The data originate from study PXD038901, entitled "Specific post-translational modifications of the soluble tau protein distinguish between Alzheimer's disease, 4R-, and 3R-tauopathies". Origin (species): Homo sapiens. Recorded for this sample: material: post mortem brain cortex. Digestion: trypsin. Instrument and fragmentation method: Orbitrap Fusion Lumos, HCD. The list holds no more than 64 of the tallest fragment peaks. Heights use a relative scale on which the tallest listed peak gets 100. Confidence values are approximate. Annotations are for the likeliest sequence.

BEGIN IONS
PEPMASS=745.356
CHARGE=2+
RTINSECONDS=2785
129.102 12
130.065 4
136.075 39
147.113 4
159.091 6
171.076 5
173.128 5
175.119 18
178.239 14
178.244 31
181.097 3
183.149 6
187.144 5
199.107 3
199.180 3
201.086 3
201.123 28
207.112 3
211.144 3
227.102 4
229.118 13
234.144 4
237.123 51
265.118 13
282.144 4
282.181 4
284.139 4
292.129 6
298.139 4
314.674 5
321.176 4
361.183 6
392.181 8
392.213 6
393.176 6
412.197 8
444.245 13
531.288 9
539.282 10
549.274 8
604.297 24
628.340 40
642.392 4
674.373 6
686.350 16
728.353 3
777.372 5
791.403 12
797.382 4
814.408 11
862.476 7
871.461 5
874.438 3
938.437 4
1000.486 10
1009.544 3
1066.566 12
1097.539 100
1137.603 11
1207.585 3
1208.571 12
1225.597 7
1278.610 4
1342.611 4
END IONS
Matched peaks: 129.102 y1-H2O; 136.075 Y immonium; 147.113 y1; 159.091 W immonium; 234.144 y2; 237.123 a2; 265.118 b2; 284.139 internal PW; 292.129 internal YQ; 321.176 y3; 392.213 y4; 393.176 b3; 412.197 internal QPW; 539.282 y5; 549.274 y9^2+; 604.297 y10-H2O^2+; 686.350 y6; 777.372 internal PWQFFA; 797.382 y7-NH3; 814.408 y7; 1000.486 y8; 1097.539 y9; 1207.585 y10-H2O; 1208.571 y10-NH3; 1225.597 y10
Potential peptides:
#1 TYQPWQFFASSK, firm, 99%
PTMs: none | Chemical formula: C72H96N16O19 | Monoisotopic mass: 1488.7038 Da | Bonds covered: 10 of 11 | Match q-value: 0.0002 | Protein: Laminin subunit alpha-5 (LAMA5, O15230) | Position in protein: 181-192 | Species: Homo sapiens | Residues whose order the peaks leave open: T1-Y2
Likely also present: AAPLAGFGYGLPISR [z=2] - 175.119 y1; 628.340 b7; 642.392 y6; 862.476 y8; 1009.544 y9; 1066.566 y10; 1137.603 y11